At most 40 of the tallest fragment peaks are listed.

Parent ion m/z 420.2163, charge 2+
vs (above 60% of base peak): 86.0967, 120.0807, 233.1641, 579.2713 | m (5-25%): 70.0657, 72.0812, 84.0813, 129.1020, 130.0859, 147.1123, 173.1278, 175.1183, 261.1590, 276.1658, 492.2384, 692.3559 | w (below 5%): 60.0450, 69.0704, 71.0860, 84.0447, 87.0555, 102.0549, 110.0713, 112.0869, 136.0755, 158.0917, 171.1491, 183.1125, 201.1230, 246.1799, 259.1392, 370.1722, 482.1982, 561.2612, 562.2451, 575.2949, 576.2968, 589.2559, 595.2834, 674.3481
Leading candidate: FISSETR - 99%
Modified residues: none
Elemental formula: C36H58N10O13
Precursor error: -0.5 ppm
Share of listed intensity explained: 85%
Bonds covered: 5 of 6
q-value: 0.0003
From protein: Ubiquitin-activating enzyme E1 1 (UBA1, P22515)
Residues: 151-157
Observed mass: 838.418 Da
What each peak is: Imm-S at 60.0450 | Imm-E-H2O at 84.0447 | Imm-L/I at 86.0967 | Imm-E at 102.0549 | Imm-R-NH3 at 112.0869 | Imm-F at 120.0807 | y1-NH3 at 158.0917 | internal IS-CO at 173.1278 | y1 at 175.1183 | internal IS-H2O at 183.1125 | internal IS at 201.1230 | a2 at 233.1641 | y2-NH3 at 259.1392 | b2 at 261.1590 | y2 at 276.1658 | y4 at 492.2384 | y5-H2O at 561.2612 | y5-NH3 at 562.2451 | y5 at 579.2713 | y6-H2O at 674.3481 | y6 at 692.3559

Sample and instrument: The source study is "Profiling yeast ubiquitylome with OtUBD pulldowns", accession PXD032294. organism=Saccharomyces cerevisiae. Experimental condition: material: whole cell lysate, affinity pulldown eluate; medium: YPD; time: mid-exponential phase. The digesting enzyme was trypsin. Spectra were acquired on Q Exactive.